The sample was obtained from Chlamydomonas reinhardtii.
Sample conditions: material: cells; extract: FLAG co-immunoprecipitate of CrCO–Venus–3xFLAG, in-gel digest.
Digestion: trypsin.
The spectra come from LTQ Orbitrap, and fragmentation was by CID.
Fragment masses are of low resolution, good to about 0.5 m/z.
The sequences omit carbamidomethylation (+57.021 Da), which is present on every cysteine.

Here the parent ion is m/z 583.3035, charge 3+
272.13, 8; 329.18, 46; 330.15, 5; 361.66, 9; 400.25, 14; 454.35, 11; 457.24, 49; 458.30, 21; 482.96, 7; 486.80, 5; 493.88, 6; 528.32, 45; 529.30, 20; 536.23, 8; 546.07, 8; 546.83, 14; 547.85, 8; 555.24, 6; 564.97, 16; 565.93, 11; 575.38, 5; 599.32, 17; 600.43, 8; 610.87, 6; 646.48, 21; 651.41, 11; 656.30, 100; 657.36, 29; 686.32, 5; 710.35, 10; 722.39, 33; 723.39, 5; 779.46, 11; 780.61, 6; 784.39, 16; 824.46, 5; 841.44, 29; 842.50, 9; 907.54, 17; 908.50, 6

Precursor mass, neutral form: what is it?
1746.889 Da. Working: subtract the proton mass 1.00728 from the m/z, then multiply by 3.

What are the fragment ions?
y2 +PR: 272.13
y4 +AG: 400.25
y5 +G: 457.24
y6 +A: 528.32
y7 +A: 599.32
y8 +G: 656.30
y9 +Q: 784.39
y10 +G: 841.44
b7: 651.41
b8 +A: 722.39
b8++: 361.66
b9 +G: 779.46
b10 +Q: 907.54
b10++: 454.35
b11++ +G: 482.96
b12++ +Q: 546.83
b13++ +G: 575.38
b14++ +A: 610.87
b15++ +A: 646.48
y10-NH3: 824.46
y3 or b3: 329.18
y17++ or b17++: 710.35
y5 isotope: 458.30
y6 isotope: 529.30
y7 isotope: 600.43
y8 isotope: 657.36
b8 isotope: 723.39
b9 isotope: 780.61
y10 isotope: 842.50
b10 isotope: 908.50

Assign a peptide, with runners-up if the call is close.
* ATRPPGAAGQGQGAAGAGPR [almost certain, 99%]